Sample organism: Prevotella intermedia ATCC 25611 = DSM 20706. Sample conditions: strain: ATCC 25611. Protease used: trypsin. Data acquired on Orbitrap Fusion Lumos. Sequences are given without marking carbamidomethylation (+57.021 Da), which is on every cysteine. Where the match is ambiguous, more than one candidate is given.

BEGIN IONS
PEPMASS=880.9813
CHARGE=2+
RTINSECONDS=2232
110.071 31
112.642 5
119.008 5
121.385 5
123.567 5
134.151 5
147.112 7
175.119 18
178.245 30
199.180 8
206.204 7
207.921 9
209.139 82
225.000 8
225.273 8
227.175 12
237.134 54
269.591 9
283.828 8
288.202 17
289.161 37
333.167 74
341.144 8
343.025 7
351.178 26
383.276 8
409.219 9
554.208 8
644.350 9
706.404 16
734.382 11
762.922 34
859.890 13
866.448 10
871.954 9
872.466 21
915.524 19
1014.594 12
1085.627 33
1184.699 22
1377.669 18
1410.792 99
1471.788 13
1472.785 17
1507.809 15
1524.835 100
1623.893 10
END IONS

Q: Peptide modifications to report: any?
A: No modification to report.

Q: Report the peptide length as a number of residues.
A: It contains 15 residues.

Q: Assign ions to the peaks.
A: 110.071 immonium H | 175.119 y1 | 209.139 a2 | 237.134 b2 | 288.202 y2 | 333.167 b3-18 | 341.144 internal-NPE | 351.178 b3 | 762.922 y13^2 | 872.466 parent-17^2 | 915.524 y7 | 1014.594 y8 | 1085.627 y9 | 1184.699 y10 | 1410.792 y12 | 1507.809 y13-17 | 1524.835 y13 | 1623.893 y14

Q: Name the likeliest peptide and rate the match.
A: HVNPEVAVQKLEELR
Conf.: 0.99